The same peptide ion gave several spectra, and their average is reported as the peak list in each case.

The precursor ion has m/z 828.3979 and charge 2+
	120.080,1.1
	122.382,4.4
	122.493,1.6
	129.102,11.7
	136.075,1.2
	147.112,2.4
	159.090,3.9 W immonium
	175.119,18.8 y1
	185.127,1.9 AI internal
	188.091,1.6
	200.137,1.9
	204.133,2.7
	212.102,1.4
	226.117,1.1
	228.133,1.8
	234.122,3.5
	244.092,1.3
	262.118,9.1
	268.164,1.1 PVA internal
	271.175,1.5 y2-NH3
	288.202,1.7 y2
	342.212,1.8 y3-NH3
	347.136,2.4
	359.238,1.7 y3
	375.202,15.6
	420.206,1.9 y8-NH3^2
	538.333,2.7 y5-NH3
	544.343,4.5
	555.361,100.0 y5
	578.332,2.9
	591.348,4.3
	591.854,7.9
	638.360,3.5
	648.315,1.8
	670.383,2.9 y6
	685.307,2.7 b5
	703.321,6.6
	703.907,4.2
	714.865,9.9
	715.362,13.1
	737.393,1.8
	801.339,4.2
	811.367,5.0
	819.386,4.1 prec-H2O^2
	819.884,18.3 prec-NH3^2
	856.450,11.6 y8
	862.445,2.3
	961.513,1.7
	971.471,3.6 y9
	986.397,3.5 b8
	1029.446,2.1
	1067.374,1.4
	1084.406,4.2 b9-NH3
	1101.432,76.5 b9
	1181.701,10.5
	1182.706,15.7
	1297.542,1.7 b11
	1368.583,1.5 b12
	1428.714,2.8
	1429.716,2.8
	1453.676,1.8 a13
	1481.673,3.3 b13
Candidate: WNNNRN(+0.98)GEDPVAIR
How sure: 99%
PTMs: deamidation on N6 | Formula: C69H106N24O24 | Share of listed intensity explained: 61% | Backbone bonds with an ion: 7 of 13 | Protein: Succinate dehydrogenase flavoprotein subunit (sdhA, P0AC41) | Location: 447-460 | Species: Escherichia coli | Residues the ladder does not order: W1-R5, G7-E8, P10-V11

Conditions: Sample from Escherichia coli. Ion dissociation was performed by HCD.